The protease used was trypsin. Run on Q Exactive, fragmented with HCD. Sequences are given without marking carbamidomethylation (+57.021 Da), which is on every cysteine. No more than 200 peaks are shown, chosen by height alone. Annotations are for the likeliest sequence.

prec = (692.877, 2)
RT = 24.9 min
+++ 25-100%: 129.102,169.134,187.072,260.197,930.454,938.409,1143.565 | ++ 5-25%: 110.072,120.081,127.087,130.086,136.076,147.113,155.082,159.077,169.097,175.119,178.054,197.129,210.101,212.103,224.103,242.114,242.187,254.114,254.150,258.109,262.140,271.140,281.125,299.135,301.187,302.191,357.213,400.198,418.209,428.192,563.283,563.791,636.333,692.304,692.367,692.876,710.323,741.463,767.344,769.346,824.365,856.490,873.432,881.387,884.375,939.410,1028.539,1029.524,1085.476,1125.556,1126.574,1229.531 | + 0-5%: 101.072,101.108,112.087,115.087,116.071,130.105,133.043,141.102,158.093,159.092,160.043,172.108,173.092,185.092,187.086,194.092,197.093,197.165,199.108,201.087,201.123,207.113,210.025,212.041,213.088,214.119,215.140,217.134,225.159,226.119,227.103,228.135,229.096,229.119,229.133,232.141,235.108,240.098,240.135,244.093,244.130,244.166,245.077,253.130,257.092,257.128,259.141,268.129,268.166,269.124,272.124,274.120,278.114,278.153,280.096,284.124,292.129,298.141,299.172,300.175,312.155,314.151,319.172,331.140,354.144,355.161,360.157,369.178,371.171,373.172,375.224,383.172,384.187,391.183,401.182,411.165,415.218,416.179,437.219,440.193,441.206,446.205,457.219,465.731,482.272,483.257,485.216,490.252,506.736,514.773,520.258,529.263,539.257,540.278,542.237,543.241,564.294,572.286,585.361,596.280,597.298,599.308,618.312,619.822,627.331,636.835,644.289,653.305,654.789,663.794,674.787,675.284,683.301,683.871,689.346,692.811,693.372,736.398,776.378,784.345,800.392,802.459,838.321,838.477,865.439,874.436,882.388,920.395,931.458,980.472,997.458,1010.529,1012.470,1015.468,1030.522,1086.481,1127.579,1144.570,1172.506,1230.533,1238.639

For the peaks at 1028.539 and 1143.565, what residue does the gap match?
Gap 115.026: aspartate (D), residue mass 115.027.

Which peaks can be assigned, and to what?
101.11 K immonium, 112.09 R-NH3 immonium, 129.10 y1-H2O, 130.09 y1-NH3, 130.11 y1-H2O 13C, 147.11 y1, 225.16 b2-NH3, 242.19 b2, 260.20 y2, 357.21 b3, 375.22 y3, 514.77 y9²⁺, 529.26 b5, 563.28 b10²⁺, 572.29 y10²⁺, 585.36 y5, 619.82 b11²⁺, 627.33 y11-H2O²⁺, 636.33 y11²⁺, 636.84 y11²⁺ 13C, 644.29 b6, 683.87 precursor-H2O²⁺, 692.88 precursor²⁺, 693.37 precursor²⁺ 13C, 741.46 y6, 800.39 b7, 838.48 y7-H2O, 856.49 y7, 1010.53 b9, 1028.54 y9, 1125.56 b10, 1143.57 y10, 1144.57 y10 13C, 1238.64 b11

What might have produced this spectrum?
#1 IKDGDDRPLDLK, 0.99